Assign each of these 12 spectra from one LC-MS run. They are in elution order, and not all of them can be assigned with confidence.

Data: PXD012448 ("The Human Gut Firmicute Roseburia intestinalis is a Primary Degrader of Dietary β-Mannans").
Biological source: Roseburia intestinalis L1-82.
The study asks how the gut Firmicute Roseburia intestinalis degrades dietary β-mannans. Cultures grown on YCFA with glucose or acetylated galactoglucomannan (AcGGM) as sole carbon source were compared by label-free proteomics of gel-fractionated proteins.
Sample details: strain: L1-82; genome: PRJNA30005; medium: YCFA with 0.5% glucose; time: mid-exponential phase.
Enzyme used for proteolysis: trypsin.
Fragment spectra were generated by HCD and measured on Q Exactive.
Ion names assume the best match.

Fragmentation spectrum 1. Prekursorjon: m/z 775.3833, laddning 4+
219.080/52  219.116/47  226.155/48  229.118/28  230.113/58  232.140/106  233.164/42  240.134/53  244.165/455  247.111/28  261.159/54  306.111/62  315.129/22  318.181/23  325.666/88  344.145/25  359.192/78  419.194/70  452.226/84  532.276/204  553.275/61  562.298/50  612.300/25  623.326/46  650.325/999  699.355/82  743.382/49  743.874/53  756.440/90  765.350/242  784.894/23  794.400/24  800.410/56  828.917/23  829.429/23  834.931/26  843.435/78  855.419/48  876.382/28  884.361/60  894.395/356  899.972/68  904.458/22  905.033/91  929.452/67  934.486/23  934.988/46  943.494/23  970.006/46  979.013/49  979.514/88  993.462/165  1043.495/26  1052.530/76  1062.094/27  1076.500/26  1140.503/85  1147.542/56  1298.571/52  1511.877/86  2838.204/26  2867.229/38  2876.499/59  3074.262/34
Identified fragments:
232.14: y2 +GR
452.23: y4 +GY
553.28: y5 +T
650.33: y6 +P
325.67: y6(2+)
765.35: y7 +D
894.40: y8 +E
993.46: y9 +V
1140.50: y10 +M[Oxidation]
1298.57: y12 +SA
562.30: b4
699.36: b5 +H
800.41: b6 +T
929.45: b7 +E
1043.50: b8 +N
743.38: b12(2+)
843.44: b14(2+) +TV
899.97: b15(2+) +L
943.49: b16(2+) +S
979.01: b17(2+) +A
1052.53: b18(2+) +M[Oxidation]
876.38: y8-18
1076.50: y10-64
1147.54: y11-64
784.89: b13-18(2+)
834.93: b14-17(2+)
934.49: b16-18(2+)
934.99: b16-17(2+)
970.01: b17-18(2+)
219.08: int. AM[Oxidation]
219.12: int. M[Oxidation]V-28
229.12: int. VE
247.11: int. M[Oxidation]V
306.11: int. SAM[Oxidation]
344.15: int. VED
419.19: int. LSAM[Oxidation]
979.51: b17(2+) M+1
Top hit: LREYHTENKNTVTVLSAM[Oxidation]VEDPTGYGR as its M+2 isotope
Confidence: firm
Share of listed intensity explained: 66%
Organism: Roseburia intestinalis
Residues the ladder does not order: L1-Y4, K9-V12, T13-V14, G24-Y25, G26-R27

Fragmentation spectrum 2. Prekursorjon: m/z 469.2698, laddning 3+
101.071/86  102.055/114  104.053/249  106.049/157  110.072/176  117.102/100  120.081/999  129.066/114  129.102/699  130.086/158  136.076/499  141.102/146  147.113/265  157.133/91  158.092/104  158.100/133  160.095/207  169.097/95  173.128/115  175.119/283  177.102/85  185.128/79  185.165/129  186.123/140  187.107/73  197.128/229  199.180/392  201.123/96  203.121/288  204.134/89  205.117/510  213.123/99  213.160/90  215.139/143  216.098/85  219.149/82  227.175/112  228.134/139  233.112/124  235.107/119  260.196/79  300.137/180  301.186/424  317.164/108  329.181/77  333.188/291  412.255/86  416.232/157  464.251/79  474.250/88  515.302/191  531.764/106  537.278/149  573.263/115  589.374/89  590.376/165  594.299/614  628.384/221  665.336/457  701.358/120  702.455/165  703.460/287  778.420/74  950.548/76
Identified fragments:
175.12: y1 +R
333.19: y3 +GT
537.28: y5 +GF
594.30: y6 +G
665.34: y7 +A
778.42: y8 +L
317.16: b2 +MK[Carbamidomethyl]
416.23: b3 +V
515.30: b4 +V
628.38: b5 +I
158.09: y1-17
300.14: b2-17
104.05: Imm-M
120.08: Imm-F
Top hit: MK[Carbamidomethyl]VVILAGGFGTR
Confidence: tentative
Lower-ranked matches: [Carbamidomethyl]-MKVVILAGGFGTR (speculative)
Localization is not certain.

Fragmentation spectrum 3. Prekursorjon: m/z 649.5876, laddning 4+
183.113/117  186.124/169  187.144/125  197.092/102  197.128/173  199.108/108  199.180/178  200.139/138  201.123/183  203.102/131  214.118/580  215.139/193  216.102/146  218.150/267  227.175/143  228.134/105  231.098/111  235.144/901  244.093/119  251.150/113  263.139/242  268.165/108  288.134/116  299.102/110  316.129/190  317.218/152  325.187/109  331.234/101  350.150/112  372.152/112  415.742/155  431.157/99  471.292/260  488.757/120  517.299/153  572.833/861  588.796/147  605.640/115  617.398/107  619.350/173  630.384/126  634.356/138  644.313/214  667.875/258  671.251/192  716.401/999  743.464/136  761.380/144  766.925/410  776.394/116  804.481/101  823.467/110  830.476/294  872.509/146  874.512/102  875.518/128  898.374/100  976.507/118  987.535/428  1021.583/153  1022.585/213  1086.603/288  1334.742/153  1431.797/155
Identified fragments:
218.15: y2 +AK
317.22: y3 +V
517.30: y5 +AE
630.38: y6 +L
743.46: y7 +I
619.35: y11(2+)
1334.74: y12 +P
667.88: y12(2+)
1431.80: y13 +P
716.40: y13(2+)
766.93: y14(2+) +T
823.47: y15(2+) +I
263.14: b2 +VY
200.14: y2-18
201.12: y2-17
235.14: a2
244.09: int. DGA
372.15: int. DGAQ
431.16: int. WED
Top hit: VYWEDGAQITPPHDKNILAEVAK as its M+1 isotope
Confidence: good
Share of listed intensity explained: 38%
Organism: Roseburia intestinalis
Residues the ladder does not order: V1-Y2, W3-Q8, H13-N16, A19-E20, A22-K23

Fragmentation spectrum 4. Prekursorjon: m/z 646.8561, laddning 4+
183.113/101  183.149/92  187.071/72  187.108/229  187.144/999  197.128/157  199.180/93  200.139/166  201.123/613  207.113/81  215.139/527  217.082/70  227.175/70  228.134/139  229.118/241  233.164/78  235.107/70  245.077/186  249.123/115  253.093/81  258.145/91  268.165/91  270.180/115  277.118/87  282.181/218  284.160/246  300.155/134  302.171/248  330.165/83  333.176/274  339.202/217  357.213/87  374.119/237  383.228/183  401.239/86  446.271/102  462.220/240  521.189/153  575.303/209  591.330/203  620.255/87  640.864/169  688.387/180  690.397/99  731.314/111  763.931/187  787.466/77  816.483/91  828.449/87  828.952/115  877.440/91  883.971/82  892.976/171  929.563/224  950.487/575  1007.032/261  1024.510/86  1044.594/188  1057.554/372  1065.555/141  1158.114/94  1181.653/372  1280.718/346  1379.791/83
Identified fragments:
333.18: y3 +GEK
462.22: y4 +E
575.30: y5 +I
688.39: y6 +I
816.48: y7 +K
929.56: y8 +I
1044.59: y9 +D
1181.65: y10 +H
591.33: y10(2+)
1280.72: y11 +V
640.86: y11(2+)
1379.79: y12 +V
690.40: y12(2+)
763.93: y13(2+) +F
828.45: y14(2+) +E
892.98: y15(2+) +E
950.49: y16(2+) +D
1007.03: y17(2+) +I
270.18: b3 +AVV
357.21: b4 +S
258.15: y2-18
883.97: y15-18(2+)
339.20: b4-18
183.11: int. SI-18
187.07: int. EG
187.11: int. VS
187.14: int. IT-28
197.13: int. IT-18
199.18: int. II-28
201.12: int. SI
215.14: int. IT
217.08: int. DE-28
227.18: int. II
229.12: int. ID
245.08: int. DE
249.12: int. EF-28
253.09: int. HD
277.12: int. EF
284.16: int. SIT-18
300.16: int. IEG
302.17: int. SIT
330.17: int. TID
374.12: int. DEE
401.24: int. VSIT
521.19: int. DEEF
828.95: y14(2+) M+1
Top hit: AVVSITIDEEFVVHDIKIIEGEK as its M+1 isotope
Confidence: firm
Share of listed intensity explained: 81%
Organism: Roseburia intestinalis
Residues the ladder does not order: A1-V3, I5-T6, G21-K23

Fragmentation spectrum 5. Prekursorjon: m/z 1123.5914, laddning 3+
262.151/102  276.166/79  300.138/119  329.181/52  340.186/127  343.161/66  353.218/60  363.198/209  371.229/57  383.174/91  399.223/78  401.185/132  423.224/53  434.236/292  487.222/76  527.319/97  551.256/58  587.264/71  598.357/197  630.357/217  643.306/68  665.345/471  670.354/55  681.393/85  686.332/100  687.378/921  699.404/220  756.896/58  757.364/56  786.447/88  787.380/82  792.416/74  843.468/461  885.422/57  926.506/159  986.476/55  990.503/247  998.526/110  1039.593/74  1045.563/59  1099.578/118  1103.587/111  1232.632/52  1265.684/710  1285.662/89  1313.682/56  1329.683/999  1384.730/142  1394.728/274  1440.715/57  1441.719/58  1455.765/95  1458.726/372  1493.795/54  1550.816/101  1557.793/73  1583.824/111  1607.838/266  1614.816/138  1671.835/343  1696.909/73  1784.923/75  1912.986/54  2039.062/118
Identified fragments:
276.17: y2 +TR
363.20: y3 +S
434.24: y4 +A
630.36: y6 +PV
687.38: y7 +G
786.45: y8 +V
843.47: y9 +G
990.50: y10 +M[Oxidation]
1103.59: y11 +I
1232.63: y12 +E
1329.68: y13 +P
665.35: y13(2+)
1458.73: y14 +E
1557.79: y15 +V
1614.82: y16 +G
1671.84: y17 +G
1784.92: y18 +L
1912.99: y20 +GA
329.18: b3 +AKE
598.36: b6 +LGV
699.40: b7 +T
998.53: b10 +PMA
1099.58: b11 +T
1285.66: b12 +W
1384.73: b13 +V
1455.77: b14 +A
756.90: b15(2+) +G
1583.82: b16 +A
792.42: b16(2+)
1696.91: b17 +L
2039.06: b21
670.35: y7-17
926.51: y10-64
1039.59: y11-64
1265.68: y13-64
1394.73: y14-64
1440.72: y14-18
1493.80: y15-64
1550.82: y16-64
1607.84: y17-64
681.39: b7-18
300.14: int. PMA
340.19: int. PEI
343.16: int. GGVE
353.22: int. VGPV
371.23: int. KEL
399.22: int. ELGV
401.19: int. TPMA
487.22: int. PEIM[Oxidation]
587.26: int. PMATW
686.33: int. PMATWV
1441.72: y14-18 M+1
Top hit: AKELGVTPMATWVAGALGGVEPEIM[Oxidation]GVGPVASTR as its M+1 isotope
Confidence: firm
Share of listed intensity explained: 92%
Residues the ladder does not order: A1-E3, L4-V6, P8-A10, P29-V30, T33-R34

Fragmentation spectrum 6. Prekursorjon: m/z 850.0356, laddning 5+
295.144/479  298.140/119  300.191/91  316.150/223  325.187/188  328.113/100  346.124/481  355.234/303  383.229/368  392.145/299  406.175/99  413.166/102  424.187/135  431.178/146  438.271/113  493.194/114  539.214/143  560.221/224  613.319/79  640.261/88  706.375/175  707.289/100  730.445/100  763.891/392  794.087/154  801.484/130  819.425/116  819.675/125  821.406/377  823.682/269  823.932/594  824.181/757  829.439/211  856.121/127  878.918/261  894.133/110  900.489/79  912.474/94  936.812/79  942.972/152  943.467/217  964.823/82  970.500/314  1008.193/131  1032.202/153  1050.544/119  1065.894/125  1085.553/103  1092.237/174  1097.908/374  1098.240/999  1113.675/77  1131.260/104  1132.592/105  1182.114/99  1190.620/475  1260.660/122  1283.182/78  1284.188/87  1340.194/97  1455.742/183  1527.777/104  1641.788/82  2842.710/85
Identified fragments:
706.38: y11(2+)
763.89: y12(2+) +D
821.41: y13(2+) +N[Deamidated]
878.92: y14(2+) +D
942.97: y15(2+) +K
1085.55: y18(2+) +ATI
1190.62: y20(2+) +PI
794.09: y20(3+)
1283.18: y22(2+) +GK
1340.19: y23(2+) +N
936.81: y24(3+) +E
970.50: y25(3+) +T
1008.19: y26(3+) +I
1097.91: y29(3+) +PTA
316.15: b3 +DVT
431.18: b4 +D
560.22: b5 +E
707.29: b6 +F
1182.11: y20-17(2+)
298.14: b3-18
413.17: b4-18
328.11: int. TDE-18
346.12: int. TDE
383.23: int. PTAI
392.15: int. DEF
406.18: int. EFF-18
424.19: int. EFF
493.19: int. TDEF
539.21: int. DEFF
613.32: int. PTAITE
943.47: y15(2+) M+1
1098.24: y29(3+) M+1
Top hit: DVTDEFFVPTAITENGKPIATIKDN[Deamidated]DTVIFFNFRPDR as its M+2 isotope
Confidence: good
Share of listed intensity explained: 56%
Organism: Roseburia intestinalis
Residues the ladder does not order: D1-T3, F7-V8, P9-A11, G16-K17, P18-I19, A20-I22, T27-R37

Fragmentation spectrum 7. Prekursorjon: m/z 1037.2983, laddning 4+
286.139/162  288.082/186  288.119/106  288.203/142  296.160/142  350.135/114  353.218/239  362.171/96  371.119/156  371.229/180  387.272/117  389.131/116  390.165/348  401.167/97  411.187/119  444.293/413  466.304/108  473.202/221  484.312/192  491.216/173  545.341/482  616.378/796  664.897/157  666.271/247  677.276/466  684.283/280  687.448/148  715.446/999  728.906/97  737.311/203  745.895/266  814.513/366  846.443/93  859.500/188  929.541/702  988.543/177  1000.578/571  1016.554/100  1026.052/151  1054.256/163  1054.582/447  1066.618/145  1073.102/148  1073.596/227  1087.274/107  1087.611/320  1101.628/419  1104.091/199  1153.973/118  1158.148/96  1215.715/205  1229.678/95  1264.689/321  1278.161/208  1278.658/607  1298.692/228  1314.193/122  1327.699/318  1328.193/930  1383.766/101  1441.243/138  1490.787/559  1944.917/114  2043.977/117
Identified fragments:
288.20: y2 +LR
387.27: y3 +V
444.29: y4 +G
545.34: y5 +T
616.38: y6 +A
715.45: y7 +V
814.51: y8 +V
929.54: y9 +D
1000.58: y10 +A
1101.63: y11 +T
1264.69: y12 +Y
1490.79: y14 +PE
745.90: y14(2+)
371.23: b4
484.31: b5 +I
1066.62: b10
1229.68: b11 +Y
728.91: b13(2+) +NL
1026.05: b19(2+)
1104.09: b21(2+) +GV
1278.66: b24(2+) +SFD
1328.19: b25(2+) +V
1441.24: b27(2+) +PE
353.22: b4-18
466.30: b5-18
286.14: int. ADV
288.12: int. AQ[Deamidated]S
350.14: int. SFD
362.17: int. FDV
390.17: int. PEY
491.22: int. PEYT
677.28: int. PEYTAD
Top hit: LIGSIKPDEIYNLAAQ[Deamidated]SHVGVSFDVPEYTADVVATGVLR as its M+1 isotope
Confidence: tentative
Lower-ranked matches: LIGSIKPDEIYN[Deamidated]LAAQSHVGVSFDVPEYTADVVATGVLR as its M+1 isotope (speculative); LIGSIKPDEIYNLAAQSHVGVSFDVPEYTADVVATGVLR as its M+2 isotope (speculative)
The 1 Da shift has two readings: isotope or deamidation.
Organism: Roseburia intestinalis

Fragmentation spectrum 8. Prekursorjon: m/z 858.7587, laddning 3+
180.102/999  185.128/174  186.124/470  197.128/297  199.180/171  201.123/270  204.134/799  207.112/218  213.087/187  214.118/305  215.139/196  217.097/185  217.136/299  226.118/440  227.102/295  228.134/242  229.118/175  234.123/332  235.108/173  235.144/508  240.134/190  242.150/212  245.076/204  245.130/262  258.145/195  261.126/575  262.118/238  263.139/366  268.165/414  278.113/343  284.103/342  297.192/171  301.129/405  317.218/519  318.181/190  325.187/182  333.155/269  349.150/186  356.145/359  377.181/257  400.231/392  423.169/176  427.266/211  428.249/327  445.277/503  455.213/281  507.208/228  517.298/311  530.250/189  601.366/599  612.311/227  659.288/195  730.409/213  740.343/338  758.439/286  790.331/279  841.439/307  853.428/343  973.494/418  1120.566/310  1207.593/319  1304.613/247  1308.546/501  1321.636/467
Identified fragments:
204.13: y2 +GK
317.22: y3 +L
445.28: y4 +Q
601.37: y6 +GV
730.41: y7 +E
973.49: y9 +DQ
1120.57: y10 +F
1207.59: y11 +S
1321.64: y12 +N
261.13: b2 +IM[Oxidation]
740.34: b6
853.43: b7 +L
186.12: y2-18
427.27: y4-18
428.25: y4-17
841.44: y8-17
1304.61: y12-17
197.13: b2-64
318.18: int. GFL
333.16: int. FQG
349.15: int. NSF
423.17: int. M[Oxidation]FQ
Top hit: IM[Oxidation]FQGFLWNVNSFDQEGVQLGK as its M+1 isotope
Confidence: good
Share of listed intensity explained: 40%
Organism: Roseburia intestinalis
Residues the ladder does not order: I1-M2, F3-F6, W8-V10, D14-Q15, G17-V18, G21-K22

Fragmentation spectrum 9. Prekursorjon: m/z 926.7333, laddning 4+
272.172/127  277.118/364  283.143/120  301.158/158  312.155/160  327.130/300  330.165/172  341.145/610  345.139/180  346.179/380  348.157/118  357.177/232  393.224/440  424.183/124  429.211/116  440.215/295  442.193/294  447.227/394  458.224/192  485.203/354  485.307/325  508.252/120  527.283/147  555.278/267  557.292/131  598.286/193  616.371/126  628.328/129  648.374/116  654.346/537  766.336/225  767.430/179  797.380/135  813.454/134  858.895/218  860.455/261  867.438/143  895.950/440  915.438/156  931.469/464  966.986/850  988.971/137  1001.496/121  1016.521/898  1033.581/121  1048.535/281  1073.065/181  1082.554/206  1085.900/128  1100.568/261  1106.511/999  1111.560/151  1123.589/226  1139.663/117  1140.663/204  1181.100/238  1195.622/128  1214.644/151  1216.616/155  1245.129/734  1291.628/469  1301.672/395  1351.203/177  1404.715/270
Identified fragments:
393.22: y3 +AFR
508.25: y4 +D
766.34: y6 +EE
1106.51: y9 +PKD
1291.63: y11 +GK
1404.72: y12 +L
867.44: y15(2+) +SEI
895.95: y16(2+) +G
931.47: y17(2+) +A
966.99: y18(2+) +A
1016.52: y19(2+) +V
1073.07: y20(2+) +I
1123.59: y21(2+) +T
1181.10: y22(2+) +D
1216.62: y23(2+) +A
1245.13: y24(2+) +G
1301.67: y25(2+) +I
1351.20: y26(2+) +V
1085.90: y31(3+)
346.18: b3 +TLM
447.23: b4 +T
1001.50: b9
1100.57: b10 +V
1082.55: b10-18
312.16: int. DTL-18
327.13: int. QDT-18
330.17: int. DTL
341.15: int. PQD
345.14: int. QDT
357.18: int. IGAD
442.19: int. TPQD
458.22: int. QDTL
555.28: int. PQDTL
654.35: int. PQDTLV
Top hit: TLMTPQDTLVIGADTIVAAGSEILGKPKDEEDAFR as its M+2 isotope
Confidence: firm
Share of listed intensity explained: 69%
Organism: Roseburia intestinalis
Residues the ladder does not order: T1-M3, P5-L9, S21-I23, G25-K26, P27-D29, A33-R35

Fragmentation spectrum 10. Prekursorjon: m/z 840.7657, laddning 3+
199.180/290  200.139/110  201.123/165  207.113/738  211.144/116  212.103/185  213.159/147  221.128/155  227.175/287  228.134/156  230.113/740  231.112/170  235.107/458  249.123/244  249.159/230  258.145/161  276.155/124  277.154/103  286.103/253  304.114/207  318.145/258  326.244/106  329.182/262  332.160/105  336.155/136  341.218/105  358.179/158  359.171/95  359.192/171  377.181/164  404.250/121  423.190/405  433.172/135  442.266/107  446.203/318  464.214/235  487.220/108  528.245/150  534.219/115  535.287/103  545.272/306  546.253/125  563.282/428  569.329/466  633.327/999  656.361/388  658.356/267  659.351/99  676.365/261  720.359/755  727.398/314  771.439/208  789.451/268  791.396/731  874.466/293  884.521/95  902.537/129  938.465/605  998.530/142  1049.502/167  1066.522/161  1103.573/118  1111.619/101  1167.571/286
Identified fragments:
276.16: y2 +EK
423.19: y3 +M[Oxidation]
633.33: y5 +PL
720.36: y6 +S
791.40: y7 +A
938.47: y8 +F
1066.52: y9 +Q
1167.57: y10 +T
235.11: b2 +SF
336.16: b3 +T
464.21: b4 +Q
563.28: b5 +V
676.37: b6 +I
789.45: b7 +L
902.54: b8 +I
258.15: y2-18
359.19: y3-64
569.33: y5-64
656.36: y6-64
727.40: y7-64
874.47: y8-64
1049.50: y9-17
1103.57: y10-64
318.15: b3-18
446.20: b4-18
545.27: b5-18
546.25: b5-17
658.36: b6-18
771.44: b7-18
884.52: b8-18
207.11: a2
535.29: a5
199.18: int. IL-28
200.14: int. QV-28
201.12: int. IS
211.14: int. PL
212.10: int. TQ-18
213.16: int. VI
221.13: int. FT-28
227.18: int. IL
228.13: int. QV
230.11: int. TQ
231.11: int. FT-18
249.12: int. FT
286.10: int. SDT-18
304.11: int. SDT
326.24: int. VIL
329.18: int. TQV
341.22: int. QVI
358.18: int. PLM[Oxidation]
359.17: int. FTQ-18
377.18: int. FTQ
442.27: int. TQVI
487.22: int. PLM[Oxidation]E
Top hit: SFTQVILISDTFTQFASPLM[Oxidation]EK as its M+1 isotope
Confidence: firm
Share of listed intensity explained: 92%
Organism: Roseburia intestinalis
Residues the ladder does not order: S1-F2, S9-F12, P18-L19, E21-K22

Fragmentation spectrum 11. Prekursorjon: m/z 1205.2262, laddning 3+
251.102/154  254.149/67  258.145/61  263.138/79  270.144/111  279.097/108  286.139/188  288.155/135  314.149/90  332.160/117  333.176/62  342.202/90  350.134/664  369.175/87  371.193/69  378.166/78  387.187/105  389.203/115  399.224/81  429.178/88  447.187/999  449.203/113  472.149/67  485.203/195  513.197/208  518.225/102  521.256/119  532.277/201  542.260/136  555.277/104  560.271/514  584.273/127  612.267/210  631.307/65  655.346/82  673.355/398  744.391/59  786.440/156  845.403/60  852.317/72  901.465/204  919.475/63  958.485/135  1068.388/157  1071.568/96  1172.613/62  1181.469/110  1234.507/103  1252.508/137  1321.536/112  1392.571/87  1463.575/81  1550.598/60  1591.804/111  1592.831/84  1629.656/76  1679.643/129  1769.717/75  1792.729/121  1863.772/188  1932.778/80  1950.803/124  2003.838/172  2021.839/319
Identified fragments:
333.18: y3 +VTN
521.26: y5 +TS
919.48: y9
1591.80: y15
350.13: b3 +YAD
513.20: b4 +Y
612.27: b5 +V
1463.58: b12
1550.60: b13 +S
1679.64: b14 +E
1792.73: b15 +L
1863.77: b16 +A
1950.80: b17 +S
2021.84: b18 +A
1234.51: b22(2+)
673.36: y7-18
901.47: y9-18
1932.78: b17-18
2003.84: b18-18
485.20: a4
584.27: a5
270.14: int. TSV-18
286.14: int. IDG
288.16: int. TSV
314.15: int. PSF-18
332.16: int. PSF
342.20: int. DII
378.17: int. DYV
387.19: int. DGIT
389.20: int. TSVT
399.22: int. IIDG
447.19: int. PSFD
449.20: int. ADYV
560.27: int. PSFDI
Top hit: YADYVSDGYYHESELASAPSFDIIIDGITSVTN as its M+1 isotope
Confidence: good
Share of listed intensity explained: 69%
Residues the ladder does not order: Y1-D3, S6-E12, P19-D22, I25-I28, T29-S30, V31-N33

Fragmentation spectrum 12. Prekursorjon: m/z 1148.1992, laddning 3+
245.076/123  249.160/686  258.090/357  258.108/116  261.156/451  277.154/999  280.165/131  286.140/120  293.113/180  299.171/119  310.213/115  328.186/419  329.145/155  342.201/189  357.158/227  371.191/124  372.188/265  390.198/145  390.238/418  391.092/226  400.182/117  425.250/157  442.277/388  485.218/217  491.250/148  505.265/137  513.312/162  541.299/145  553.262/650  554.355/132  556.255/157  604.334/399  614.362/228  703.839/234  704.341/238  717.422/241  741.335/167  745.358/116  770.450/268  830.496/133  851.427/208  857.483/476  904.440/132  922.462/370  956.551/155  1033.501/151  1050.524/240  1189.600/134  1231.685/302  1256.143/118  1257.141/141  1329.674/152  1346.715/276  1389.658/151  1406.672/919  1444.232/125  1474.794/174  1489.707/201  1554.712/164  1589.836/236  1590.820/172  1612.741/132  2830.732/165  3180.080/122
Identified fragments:
261.16: y2 +NK
390.20: y3 +E
553.26: y4 +Y
851.43: y7 +NAI
922.46: y8 +A
1050.52: y9 +Q
1406.67: y12 +PC[Carbamidomethyl]V
703.84: y12(2+)
277.15: b2 +LY
390.24: b3 +I
604.33: b5 +VD
717.42: b6 +I
830.50: b7 +I
372.19: y3-18
1033.50: y9-17
1389.66: y12-17
1489.71: y13-64
249.16: a2
245.08: int. DE
258.09: int. PC[Carbamidomethyl]
293.11: int. YE
299.17: int. VQA
328.19: int. IVD
342.20: int. DII
357.16: int. PC[Carbamidomethyl]V
391.09: int. C[Carbamidomethyl]DD
485.22: int. PC[Carbamidomethyl]VQ
491.25: int. YIVD
556.26: int. PC[Carbamidomethyl]VQA
704.34: y12(2+) M+1
Top hit: LYIVDIIDEFC[Carbamidomethyl]DDYIM[Oxidation]PC[Carbamidomethyl]VQANAIYENK as its M+2 isotope
Confidence: good
Share of listed intensity explained: 61%
Organism: Roseburia intestinalis
Residues the ladder does not order: L1-Y2, V4-D5, D8-M16, P17-V19, N22-I24, N27-K28